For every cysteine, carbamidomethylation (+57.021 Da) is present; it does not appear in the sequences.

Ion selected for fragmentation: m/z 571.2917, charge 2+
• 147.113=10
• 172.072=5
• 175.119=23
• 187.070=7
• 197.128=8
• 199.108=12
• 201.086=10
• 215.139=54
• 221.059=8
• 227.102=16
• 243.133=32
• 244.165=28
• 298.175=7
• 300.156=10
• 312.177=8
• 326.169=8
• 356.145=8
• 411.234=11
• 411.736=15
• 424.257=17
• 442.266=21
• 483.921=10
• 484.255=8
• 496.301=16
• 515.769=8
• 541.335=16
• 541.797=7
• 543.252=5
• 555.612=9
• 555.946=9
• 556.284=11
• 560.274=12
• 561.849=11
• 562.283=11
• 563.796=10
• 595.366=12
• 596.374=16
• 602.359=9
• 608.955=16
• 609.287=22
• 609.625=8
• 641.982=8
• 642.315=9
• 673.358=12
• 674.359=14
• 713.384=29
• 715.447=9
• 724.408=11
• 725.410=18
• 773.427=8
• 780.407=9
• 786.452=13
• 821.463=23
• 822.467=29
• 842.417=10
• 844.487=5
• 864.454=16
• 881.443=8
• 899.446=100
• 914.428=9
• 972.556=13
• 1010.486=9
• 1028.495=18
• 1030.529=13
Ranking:
  LEGQ[+0.9840]GDVPTPK (very strong)
Chemical formula: C49H80N12O19
Precursor mass error: +2.3 ppm
Intensity explained: 41%
Stretches of unproven order: G5-D6, P8-T9
Matched peaks: 147.113 is y1, 215.139 is a2, 243.133 is b2, 244.165 is y2, 298.175 is int VPT, 300.156 is b3, 424.257 is y4-H2O, 442.266 is y4, 541.335 is y5, 562.283 is p-H2O 2+, 713.384 is y7, 842.417 is y8, 881.443 is y9-H2O, 899.446 is y9, 1010.486 is y10-H2O, 1028.495 is y10

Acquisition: Source organism: Homo sapiens. Sample details: strain: NB4; material: cells; medium: RPMI-1640; method: label-free nanoLC-MS/MS, Q Exactive, Top10 HCD. Enzyme: trypsin. For these spectra the fragmentation method was HCD.